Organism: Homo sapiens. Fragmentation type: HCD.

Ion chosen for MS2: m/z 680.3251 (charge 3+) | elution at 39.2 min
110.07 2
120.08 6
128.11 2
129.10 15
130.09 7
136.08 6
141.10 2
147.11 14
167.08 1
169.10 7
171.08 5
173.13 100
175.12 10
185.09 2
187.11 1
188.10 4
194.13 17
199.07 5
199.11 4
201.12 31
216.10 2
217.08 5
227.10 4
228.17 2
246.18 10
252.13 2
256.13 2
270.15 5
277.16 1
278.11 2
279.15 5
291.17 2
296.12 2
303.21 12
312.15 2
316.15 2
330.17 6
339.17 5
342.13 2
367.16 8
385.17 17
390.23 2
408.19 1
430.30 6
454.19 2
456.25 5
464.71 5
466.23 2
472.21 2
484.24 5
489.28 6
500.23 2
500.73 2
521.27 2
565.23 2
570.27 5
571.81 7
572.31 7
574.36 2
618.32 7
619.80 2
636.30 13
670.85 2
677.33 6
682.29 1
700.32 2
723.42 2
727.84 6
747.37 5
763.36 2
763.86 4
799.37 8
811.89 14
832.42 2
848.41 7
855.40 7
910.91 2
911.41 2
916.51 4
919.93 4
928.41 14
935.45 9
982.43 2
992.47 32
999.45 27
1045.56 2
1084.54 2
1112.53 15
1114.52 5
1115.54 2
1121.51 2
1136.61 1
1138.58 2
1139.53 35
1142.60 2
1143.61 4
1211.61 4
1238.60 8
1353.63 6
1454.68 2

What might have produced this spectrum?
SLESPATDVFGSTEEGEKR (prob. 99%)

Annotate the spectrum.
175.12 -> y1, 303.21 -> y2, 489.28 -> y4, 618.32 -> y5, 747.37 -> y6, 848.41 -> y7, 935.45 -> y8, 992.47 -> y9, 1139.53 -> y10, 570.27 -> y10(2+), 1238.60 -> y11, 619.80 -> y11(2+), 1353.63 -> y12, 1454.68 -> y13, 727.84 -> y13(2+), 763.36 -> y14(2+), 811.89 -> y15(2+), 855.40 -> y16(2+), 919.93 -> y17(2+), 201.12 -> b2, 330.17 -> b3, 1121.51 -> y10-H2O, 910.91 -> y17-H2O(2+), 911.41 -> y17-NH3(2+), 312.15 -> b3-H2O, 173.13 -> a2, 141.10 -> int. PA-CO, 167.08 -> int. SP-H2O, 169.10 -> int. PA, 185.09 -> int. SP, 199.07 -> int. ES-H2O, 217.08 -> int. ES, 252.13 -> int. PAT-H2O, 256.13 -> int. SPA, 270.15 -> int. PAT, 316.15 -> int. TDV, 385.17 -> int. ESPA, 484.24 -> int. PATDV, 120.08 -> immonium F
Further peaks fit a co-eluting peptide: NTPEDVQALVSGK (2+), giving 147.11 -> y1, 216.10 -> b2, 291.17 -> y3, 390.23 -> y4, 916.51 -> y9, 1045.56 -> y10, 1142.60 -> y11